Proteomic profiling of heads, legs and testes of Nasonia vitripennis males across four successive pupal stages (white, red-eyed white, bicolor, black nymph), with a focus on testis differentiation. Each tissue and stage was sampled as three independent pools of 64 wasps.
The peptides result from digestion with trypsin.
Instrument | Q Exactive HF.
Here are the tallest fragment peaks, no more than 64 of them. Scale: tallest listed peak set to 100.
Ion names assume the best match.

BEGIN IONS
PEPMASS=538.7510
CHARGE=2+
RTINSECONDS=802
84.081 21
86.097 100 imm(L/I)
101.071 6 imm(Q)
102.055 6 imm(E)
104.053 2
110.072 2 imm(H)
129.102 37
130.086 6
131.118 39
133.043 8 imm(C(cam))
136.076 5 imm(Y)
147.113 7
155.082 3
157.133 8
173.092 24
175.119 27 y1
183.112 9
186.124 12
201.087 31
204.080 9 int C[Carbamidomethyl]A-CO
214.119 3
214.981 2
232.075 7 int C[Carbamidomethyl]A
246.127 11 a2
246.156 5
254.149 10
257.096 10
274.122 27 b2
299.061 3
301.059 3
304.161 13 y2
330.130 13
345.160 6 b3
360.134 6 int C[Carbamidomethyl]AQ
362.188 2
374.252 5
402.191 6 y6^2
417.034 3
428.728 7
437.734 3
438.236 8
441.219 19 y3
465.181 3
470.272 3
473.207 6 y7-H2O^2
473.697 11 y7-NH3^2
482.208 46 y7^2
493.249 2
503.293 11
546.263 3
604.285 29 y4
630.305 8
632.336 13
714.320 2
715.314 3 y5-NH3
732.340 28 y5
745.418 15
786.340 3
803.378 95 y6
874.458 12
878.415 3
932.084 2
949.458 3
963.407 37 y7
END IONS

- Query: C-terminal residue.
  Arginine (R)

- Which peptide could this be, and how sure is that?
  {"IC[Carbamidomethyl]AQYHER": "confident"}
Likely interfering peptide: AEELEEAKR [z=2] - 201.09 [b2], 330.13 [b3], 374.25 [y3], 503.29 [y4], 632.34 [y5], 745.42 [y6], 874.46 [y7]